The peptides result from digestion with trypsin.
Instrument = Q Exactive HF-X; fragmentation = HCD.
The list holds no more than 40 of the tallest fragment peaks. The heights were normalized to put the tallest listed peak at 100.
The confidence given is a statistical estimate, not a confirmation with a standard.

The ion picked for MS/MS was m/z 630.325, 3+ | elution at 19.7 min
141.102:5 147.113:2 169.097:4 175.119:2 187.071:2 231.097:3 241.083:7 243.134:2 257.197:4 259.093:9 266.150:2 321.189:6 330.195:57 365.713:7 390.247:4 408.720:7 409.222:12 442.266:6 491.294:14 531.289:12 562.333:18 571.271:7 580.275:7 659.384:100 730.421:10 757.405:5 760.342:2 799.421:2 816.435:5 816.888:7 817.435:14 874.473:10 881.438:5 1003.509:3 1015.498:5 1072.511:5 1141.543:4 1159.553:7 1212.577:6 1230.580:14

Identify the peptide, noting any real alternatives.
KKLEEEEEGSAPATSRK (0.99)

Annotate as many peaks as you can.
{"internal AP-CO": 141.102, "y1": 147.113, "internal AP": 169.097, "internal EG": 187.071, "internal EE-CO": 231.097, "internal EE-H2O": 241.083, "internal LE": 243.134, "b2": 257.197, "internal EE": 259.093, "y6-H2O(2+)": 321.189, "y6(2+)": 330.195, "y7(2+)": 365.713, "y3": 390.247, "y4": 491.294, "y5": 562.333, "b10-H2O(2+)": 571.271, "b10(2+)": 580.275, "y6": 659.384, "y7": 730.421, "b6": 757.405, "y14(2+)": 760.342, "y15(2+)": 816.888, "y9": 874.473, "y10": 1003.509, "b8": 1015.498, "b9": 1072.511, "b10-H2O": 1141.543, "b10": 1159.553, "b11-H2O": 1212.577, "b11": 1230.580}

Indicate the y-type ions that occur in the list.
y1, y3, y4, y5, y6, y7, y9, y10, y14 and y15.